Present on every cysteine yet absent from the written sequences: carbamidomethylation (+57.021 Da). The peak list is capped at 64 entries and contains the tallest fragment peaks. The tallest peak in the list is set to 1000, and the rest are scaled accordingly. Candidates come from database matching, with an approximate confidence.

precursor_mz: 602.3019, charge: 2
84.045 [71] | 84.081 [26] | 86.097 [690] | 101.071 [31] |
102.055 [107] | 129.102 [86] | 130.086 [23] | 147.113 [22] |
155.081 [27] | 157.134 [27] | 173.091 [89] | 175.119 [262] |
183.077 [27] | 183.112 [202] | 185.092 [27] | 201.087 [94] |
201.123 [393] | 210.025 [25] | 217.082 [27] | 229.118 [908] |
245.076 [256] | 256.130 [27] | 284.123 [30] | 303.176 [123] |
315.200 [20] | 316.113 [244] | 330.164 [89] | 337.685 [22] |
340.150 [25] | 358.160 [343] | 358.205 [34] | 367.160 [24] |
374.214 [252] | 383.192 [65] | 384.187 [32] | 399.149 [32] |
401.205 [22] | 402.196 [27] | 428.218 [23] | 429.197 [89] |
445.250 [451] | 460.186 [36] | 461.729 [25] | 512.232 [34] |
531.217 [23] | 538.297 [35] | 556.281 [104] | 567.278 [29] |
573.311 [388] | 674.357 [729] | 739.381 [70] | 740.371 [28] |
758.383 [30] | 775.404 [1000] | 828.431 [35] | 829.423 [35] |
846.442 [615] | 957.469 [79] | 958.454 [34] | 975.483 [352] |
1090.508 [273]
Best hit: LDEATTQAAQR 99%
Mods: none
Formula: C48H82N16O20
Monoisotopic mass: 1202.5891 Da
Precursor error: +0.1 ppm
Protein: Cell division protein DivIVA (RAM_41685, A0A9R0P5S6)
Order taken from the database: none
Matched peaks:
y1: 175.12
y2: 303.18
y3: 374.21
y4: 445.25
y5: 573.31
y6: 674.36
y6²⁺: 337.69
y7: 775.40
y8: 846.44
y9: 975.48
y10: 1090.51
b2: 229.12
b3: 358.16
b4: 429.20
y5-NH3: 556.28
y7-NH3: 758.38
y8-H2O: 828.43
y9-H2O: 957.47
y9-NH3: 958.45
b3-H2O: 340.15
b5-H2O: 512.23
a2: 201.12
a3: 330.16
a4: 401.21
internal-AT-H2O: 155.08
internal-AT: 173.09
internal-EA-H2O: 183.08
internal-EA: 201.09
internal-DE-CO: 217.08
internal-DE: 245.08
internal-DEA: 316.11
internal-ATTQ: 402.20
immonium E-H2O: 84.05
immonium L/I: 86.10
immonium Q: 101.07
immonium E: 102.06

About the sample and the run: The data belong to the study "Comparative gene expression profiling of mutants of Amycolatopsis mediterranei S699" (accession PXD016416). The sample material stems from Amycolatopsis mediterranei S699. Recorded for this sample: material: cells. Protease used: trypsin. Which instrument? Q Exactive.